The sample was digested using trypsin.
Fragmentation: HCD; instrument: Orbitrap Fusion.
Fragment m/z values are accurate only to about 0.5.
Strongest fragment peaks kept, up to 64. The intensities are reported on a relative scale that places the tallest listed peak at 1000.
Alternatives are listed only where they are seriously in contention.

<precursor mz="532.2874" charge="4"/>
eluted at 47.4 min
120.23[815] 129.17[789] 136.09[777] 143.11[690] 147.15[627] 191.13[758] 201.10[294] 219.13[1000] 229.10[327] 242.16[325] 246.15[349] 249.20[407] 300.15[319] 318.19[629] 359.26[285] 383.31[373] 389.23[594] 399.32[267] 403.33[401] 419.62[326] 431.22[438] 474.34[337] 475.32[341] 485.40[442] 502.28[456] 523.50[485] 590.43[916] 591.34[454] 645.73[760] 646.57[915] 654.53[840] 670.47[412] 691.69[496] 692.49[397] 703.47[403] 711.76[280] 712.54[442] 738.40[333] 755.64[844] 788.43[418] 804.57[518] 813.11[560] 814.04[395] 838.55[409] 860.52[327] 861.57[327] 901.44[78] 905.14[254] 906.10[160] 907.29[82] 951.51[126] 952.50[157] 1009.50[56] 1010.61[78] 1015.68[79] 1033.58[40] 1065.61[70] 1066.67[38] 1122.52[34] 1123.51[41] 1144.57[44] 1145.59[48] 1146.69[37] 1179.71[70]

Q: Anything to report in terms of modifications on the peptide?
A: No, nothing to report.

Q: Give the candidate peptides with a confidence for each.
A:
#1 FAVALDSDQNNIHVKDIVK, probability 0.99

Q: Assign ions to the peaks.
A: 219.13: b2 | 590.43: y10^2+ | 755.64: y13^2+ | 654.53: y11^2+ | 120.23: imm(F) | 191.13: a2 | 318.19: b3 | 147.15: y1 | 389.23: b4 | 813.11: y14^2+ | 502.28: b5 | 838.55: y7 | 246.15: y2 | 474.34: y4 | 300.15: b3-18 | 201.10: b2-18 | 359.26: y3 | 711.76: y12^2+ | 905.14: y16^2+ | 951.51: y8 | 1065.61: y9 | 1179.71: y10 | 1066.67: y9 isotope

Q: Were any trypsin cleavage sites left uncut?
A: The number of missed sites is 1: after K15.

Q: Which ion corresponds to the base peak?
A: The peak at m/z 219.13 belongs to b2, i.e. the first 2 residues (FA), charge 1+.

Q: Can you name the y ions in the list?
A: y1, y2, y3, y4, y7, y8, y9, y10, y11, y12, y13, y14 and y16.

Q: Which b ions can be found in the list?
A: b2, b3, b4 and b5.